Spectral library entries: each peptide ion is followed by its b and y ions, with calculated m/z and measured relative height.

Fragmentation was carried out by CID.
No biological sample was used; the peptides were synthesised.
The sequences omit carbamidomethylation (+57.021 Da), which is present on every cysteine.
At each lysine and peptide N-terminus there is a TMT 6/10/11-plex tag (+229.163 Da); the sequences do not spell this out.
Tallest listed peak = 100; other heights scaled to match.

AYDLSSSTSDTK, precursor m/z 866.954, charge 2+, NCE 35
- 301.21;10 = b1
- 376.28;10 = y1
- 464.27;11 = b2
- 477.32;76 = y2
- 579.30;100 = b3
- 592.35;5 = y3
- 679.38;10 = y4
- 692.38;18 = b4
- 779.41;16 = b5
- 780.43;18 = y5
- 953.48;6 = b7
- 954.49;20 = y7
- 1041.53;23 = y8
- 1054.53;3 = b8
- 1141.56;3 = b9
- 1154.61;55 = y9
- 1256.58;54 = b10
- 1269.64;9 = y10
- 1357.63;3 = b11
- 1432.70;8 = y11

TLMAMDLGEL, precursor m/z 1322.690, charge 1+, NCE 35
- 444.30;7 = b2
- 575.34;14 = b3
- 646.38;17 = b4
- 777.42;18 = b5
- 892.45;100 = b6
- 992.48;1 = y9
- 1005.53;50 = b7
- 1062.55;24 = b8
- 1191.60;81 = b9

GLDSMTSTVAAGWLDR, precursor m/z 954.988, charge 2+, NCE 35
- 287.19;6 = b1
- 400.28;10 = b2
- 403.23;2 = y3
- 515.30;93 = b3
- 589.31;4 = y4
- 602.33;15 = b4
- 646.33;12 = y5
- 697.84;1 = y13 2+
- 717.37;12 = y6
- 733.38;18 = b5
- 788.40;21 = y7
- 811.90;1 = y15 2+
- 834.42;13 = b6
- 887.47;13 = y8
- 921.45;10 = b7
- 988.52;7 = y9
- 1022.50;10 = b8
- 1075.55;21 = y10
- 1121.57;16 = b9
- 1176.60;22 = y11
- 1192.61;22 = b10
- 1263.65;15 = b11
- 1307.64;12 = y12
- 1320.67;10 = b12
- 1394.67;100 = y13
- 1506.75;3 = b13
- 1509.70;12 = y14
- 1619.83;1 = b14
- 1622.78;3 = y15
- 1734.86;26 = b15

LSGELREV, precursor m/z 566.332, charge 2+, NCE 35
- 343.25;6 = b1
- 430.29;3 = b2
- 443.27;19 = b6 2+
- 487.31;3 = b3
- 507.79;13 = b7 2+
- 516.31;100 = y4
- 616.35;48 = b4
- 702.38;3 = y6
- 729.43;7 = b5
- 789.41;10 = y7

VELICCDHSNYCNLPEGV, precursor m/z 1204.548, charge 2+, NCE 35
- 401.20;6 = y4
- 458.28;3 = b2
- 514.29;3 = y5
- 571.37;3 = b3
- 684.45;6 = b4
- 729.34;4 = b10 2+
- 788.36;6 = y7
- 810.87;7 = b11 2+
- 844.48;6 = b5
- 862.83;1 = y14 2+
- 890.89;2 = b12 2+
- 947.91;53 = b13 2+
- 1004.51;100 = b6
- 1052.98;1 = b15 2+
- 1065.47;1 = y9
- 1117.50;25 = b16 2+
- 1119.54;13 = b7
- 1146.01;11 = b17 2+
- 1152.50;2 = y10
- 1256.60;10 = b8
- 1289.56;5 = y11
- 1343.63;4 = b9
- 1457.67;5 = b10
- 1620.73;5 = b11
- 1724.65;2 = y14
- 1780.77;1 = b12
- 1894.81;3 = b13

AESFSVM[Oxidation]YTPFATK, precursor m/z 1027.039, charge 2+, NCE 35
- 301.21;2 = b1
- 376.28;14 = y1
- 430.25;16 = b2
- 477.32;19 = y2
- 517.28;12 = b3
- 548.36;17 = y3
- 664.35;21 = b4
- 695.43;4 = y4
- 751.38;27 = b5
- 792.48;100 = y5
- 850.45;34 = b6
- 876.94;4 = y13 2+
- 893.53;27 = y6
- 997.49;31 = b7
- 1056.59;19 = y7
- 1160.55;15 = b8
- 1203.63;19 = y8
- 1261.60;29 = b9
- 1302.70;5 = y9
- 1389.73;9 = y10
- 1505.72;4 = b11
- 1536.80;4 = y11
- 1576.76;4 = b12
- 1623.83;5 = y12
- 1677.80;2 = b13
- 1752.87;2 = y13

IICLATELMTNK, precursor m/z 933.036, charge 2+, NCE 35
- 343.25;49 = b1
- 376.28;36 = y1
- 456.34;43 = b2
- 490.32;26 = y2
- 591.37;55 = y3
- 616.37;63 = b3
- 705.37;5 = y10 2+
- 722.41;55 = y4
- 729.45;64 = b4
- 761.91;4 = y11 2+
- 800.49;100 = b5
- 835.49;76 = y5
- 901.54;68 = b6
- 964.53;47 = y6
- 1030.58;72 = b7
- 1065.58;97 = y7
- 1136.62;88 = y8
- 1143.66;78 = b8
- 1249.70;53 = y9
- 1274.70;31 = b9
- 1375.75;16 = b10
- 1409.73;57 = y10
- 1489.80;13 = b11
- 1522.82;74 = y11

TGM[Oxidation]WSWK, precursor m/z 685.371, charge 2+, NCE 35
- 331.22;46 = b1
- 376.28;100 = y1
- 388.24;34 = b2
- 418.24;1 = y4 2+
- 491.75;1 = y5 2+
- 535.27;42 = b3
- 562.36;70 = y2
- 649.39;84 = y3
- 721.35;29 = b4
- 808.39;32 = b5
- 835.47;79 = y4
- 982.50;12 = y5
- 994.47;38 = b6
- 1039.52;31 = y6

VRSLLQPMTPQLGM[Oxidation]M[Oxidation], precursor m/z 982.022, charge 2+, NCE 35
- 628.37;4 = b9 2+
- 685.46;4 = b4
- 708.31;29 = y6
- 740.93;17 = b11 2+
- 797.47;21 = b12 2+
- 798.54;25 = b5
- 809.35;8 = y7
- 825.98;12 = b13 2+
- 899.50;33 = b14 2+
- 926.60;100 = b6
- 1037.45;25 = y9
- 1154.69;12 = b8
- 1255.74;50 = b9
- 1480.85;4 = b11
- 1593.93;4 = b12

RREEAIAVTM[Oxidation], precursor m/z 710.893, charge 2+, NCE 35
- 267.10;16 = y2
- 366.17;7 = y3
- 386.27;12 = b1
- 436.25;14 = b5 2+
- 437.21;9 = y4
- 492.79;43 = b6 2+
- 518.26;1 = y9 2+
- 528.31;91 = b7 2+
- 542.37;62 = b2
- 550.29;8 = y5
- 577.85;100 = b8 2+
- 621.33;15 = y6
- 628.37;86 = b9 2+
- 671.42;24 = b3
- 750.37;5 = y7
- 800.46;24 = b4
- 871.49;7 = b5
- 879.41;3 = y8
- 984.58;7 = b6
- 1035.51;7 = y9
- 1055.62;3 = b7
- 1154.68;7 = b8
- 1255.73;1 = b9

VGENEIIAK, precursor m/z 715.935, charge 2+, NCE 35
- 329.24;33 = b1
- 376.28;61 = y1
- 386.26;14 = b2
- 447.31;94 = y2
- 515.30;58 = b3
- 560.40;81 = y3
- 629.35;31 = b4
- 673.48;63 = y4
- 758.39;93 = b5
- 802.52;26 = y5
- 871.47;83 = b6
- 916.57;64 = y6
- 984.56;77 = b7
- 1045.61;13 = y7
- 1055.59;52 = b8
- 1102.63;100 = y8